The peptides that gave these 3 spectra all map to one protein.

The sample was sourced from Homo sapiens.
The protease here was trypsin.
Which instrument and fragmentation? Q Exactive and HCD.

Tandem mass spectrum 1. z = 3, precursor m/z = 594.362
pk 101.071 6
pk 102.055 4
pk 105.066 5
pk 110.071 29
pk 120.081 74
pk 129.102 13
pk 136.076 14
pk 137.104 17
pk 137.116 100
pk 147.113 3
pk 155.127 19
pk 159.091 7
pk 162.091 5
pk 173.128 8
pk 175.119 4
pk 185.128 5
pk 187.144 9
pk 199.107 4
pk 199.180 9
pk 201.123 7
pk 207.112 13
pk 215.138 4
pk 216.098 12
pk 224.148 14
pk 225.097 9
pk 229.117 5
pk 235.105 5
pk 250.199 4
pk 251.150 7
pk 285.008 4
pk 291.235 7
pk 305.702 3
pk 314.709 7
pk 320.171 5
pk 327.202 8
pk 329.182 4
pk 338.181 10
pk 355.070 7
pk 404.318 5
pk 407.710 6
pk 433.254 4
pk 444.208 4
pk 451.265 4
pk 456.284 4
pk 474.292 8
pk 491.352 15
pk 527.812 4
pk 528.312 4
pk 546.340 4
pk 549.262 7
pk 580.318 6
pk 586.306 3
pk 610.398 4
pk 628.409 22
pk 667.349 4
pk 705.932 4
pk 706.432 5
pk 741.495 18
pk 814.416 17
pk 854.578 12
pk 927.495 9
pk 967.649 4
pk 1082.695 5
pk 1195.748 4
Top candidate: FSK(+8.01)SQLDIIIHSLK(+8.01)K(+8.01), probability 0.99
Fragment matches: y(1) = 155.127 | y(2) = 291.235 | y(3) = 404.318 | y(4) = 491.352 | y(5) = 628.409 | y(5)++ = 314.709 | y(6) = 741.495 | y(7) = 854.578 | y(8) = 967.649 | y(9) = 1082.695 | y(12)++ = 705.932 | b(2) = 235.105 | b(5) = 586.306 | b(7) = 814.416 | b(7)++ = 407.710 | b(8) = 927.495 | y(1)-H2O = 137.116 | y(5)-H2O = 610.398 | y(5)-H2O++ = 305.702 | a(2) = 207.112 | SL-CO internal = 173.128 | SL internal = 201.123 | SQ internal = 216.098 | SK(+8.01) internal = 224.148 | HS internal = 225.097 | LD internal = 229.117 | LK(+8.01) internal = 250.199 | IH internal = 251.150 | IHS-H2O internal = 320.171 | SQL internal = 329.182 | IHS internal = 338.181 | SQLD internal = 444.208 | IIHS internal = 451.265 | HSLK(+8.01) internal = 474.292 | immonium Q = 101.071 | immonium H = 110.071 | immonium F = 120.081 | y(12)++ isotope = 706.432

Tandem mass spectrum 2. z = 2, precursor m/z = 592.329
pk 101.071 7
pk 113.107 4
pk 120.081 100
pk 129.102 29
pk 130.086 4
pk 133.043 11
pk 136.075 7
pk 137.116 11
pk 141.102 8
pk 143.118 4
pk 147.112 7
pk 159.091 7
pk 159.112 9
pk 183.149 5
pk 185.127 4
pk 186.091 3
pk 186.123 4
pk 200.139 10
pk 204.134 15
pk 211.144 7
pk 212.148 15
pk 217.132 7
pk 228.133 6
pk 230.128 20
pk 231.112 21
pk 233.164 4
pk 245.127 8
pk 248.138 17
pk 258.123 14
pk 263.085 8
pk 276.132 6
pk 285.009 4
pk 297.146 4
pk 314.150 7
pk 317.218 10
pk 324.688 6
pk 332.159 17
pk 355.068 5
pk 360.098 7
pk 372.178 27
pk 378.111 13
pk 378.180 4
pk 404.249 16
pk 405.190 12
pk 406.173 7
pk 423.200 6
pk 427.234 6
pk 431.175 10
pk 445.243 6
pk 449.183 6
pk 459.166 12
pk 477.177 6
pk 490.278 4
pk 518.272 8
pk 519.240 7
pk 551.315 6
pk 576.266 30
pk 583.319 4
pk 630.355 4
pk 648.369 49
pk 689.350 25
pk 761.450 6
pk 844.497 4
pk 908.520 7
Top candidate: QFFLPFSLGK, probability 0.99
Fragment matches: y(1) = 147.112 | y(2) = 204.134 | y(3) = 317.218 | y(4) = 404.249 | y(5) = 551.315 | y(6) = 648.369 | y(6)++ = 324.688 | y(7) = 761.450 | y(8) = 908.520 | b(2) = 276.132 | b(3) = 423.200 | y(1)-H2O = 129.102 | y(1)-NH3 = 130.086 | y(2)-H2O = 186.123 | y(6)-H2O = 630.355 | b(2)-H2O = 258.123 | b(3)-H2O = 405.190 | b(3)-NH3 = 406.173 | b(4)-H2O = 518.272 | a(1) = 101.071 | a(2) = 248.138 | precursor-H2O++ = 583.319 | LP-CO internal = 183.149 | LP internal = 211.144 | PF-CO internal = 217.132 | PF internal = 245.127 | PFS-H2O internal = 314.150 | PFS internal = 332.159 | LPFS internal = 445.243 | immonium F = 120.081

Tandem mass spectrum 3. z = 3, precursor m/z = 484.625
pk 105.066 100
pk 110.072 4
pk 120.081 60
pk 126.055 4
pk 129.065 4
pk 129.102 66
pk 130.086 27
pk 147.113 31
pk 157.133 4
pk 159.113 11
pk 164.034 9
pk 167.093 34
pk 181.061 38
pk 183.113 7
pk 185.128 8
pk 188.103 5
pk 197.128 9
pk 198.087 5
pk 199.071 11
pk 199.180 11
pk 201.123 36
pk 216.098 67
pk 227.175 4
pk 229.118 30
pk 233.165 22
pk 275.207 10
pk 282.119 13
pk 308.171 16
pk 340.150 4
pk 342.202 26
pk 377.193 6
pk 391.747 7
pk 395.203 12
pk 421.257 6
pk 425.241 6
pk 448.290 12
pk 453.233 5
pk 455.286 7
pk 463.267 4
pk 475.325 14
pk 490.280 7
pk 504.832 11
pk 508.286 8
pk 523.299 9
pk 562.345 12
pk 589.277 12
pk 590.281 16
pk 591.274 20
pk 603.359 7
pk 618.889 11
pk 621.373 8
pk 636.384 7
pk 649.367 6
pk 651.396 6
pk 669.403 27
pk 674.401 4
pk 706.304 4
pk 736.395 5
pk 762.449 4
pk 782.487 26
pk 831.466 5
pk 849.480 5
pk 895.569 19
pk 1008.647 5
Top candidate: SQLDIIIH(+57.02)SLKK, probability 0.90
Fragment matches: y(1) = 147.113 | y(2) = 275.207 | y(4) = 475.325 | y(5) = 669.403 | y(6) = 782.487 | y(6)++ = 391.747 | y(7) = 895.569 | y(7)++ = 448.290 | y(8) = 1008.647 | y(8)++ = 504.832 | y(9)++ = 562.345 | y(10)++ = 618.889 | b(2) = 216.098 | y(1)-H2O = 129.102 | y(1)-NH3 = 130.086 | y(5)-H2O = 651.396 | y(11)-NH3++ = 674.401 | b(2)-H2O = 198.087 | b(2)-NH3 = 199.071 | a(2) = 188.103 | LDI internal = 342.202 | IH(+57.02)S-H2O internal = 377.193 | IH(+57.02)S internal = 395.203 | IIH(+57.02) internal = 421.257 | LDII internal = 455.286 | IIH(+57.02)S internal = 508.286 | H(+57.02)SLK internal = 523.299 | immonium H = 110.072

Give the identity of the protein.
X-ray repair cross-complementing protein 5 (XRCC5, P13010).

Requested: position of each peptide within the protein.
FSKSQLDIIIHSLKK (142-156), SQLDIIIHSLKK (145-156), QFFLPFSLGK (162-171).

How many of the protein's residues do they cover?
covered=25; length=732 residues; coverage=3%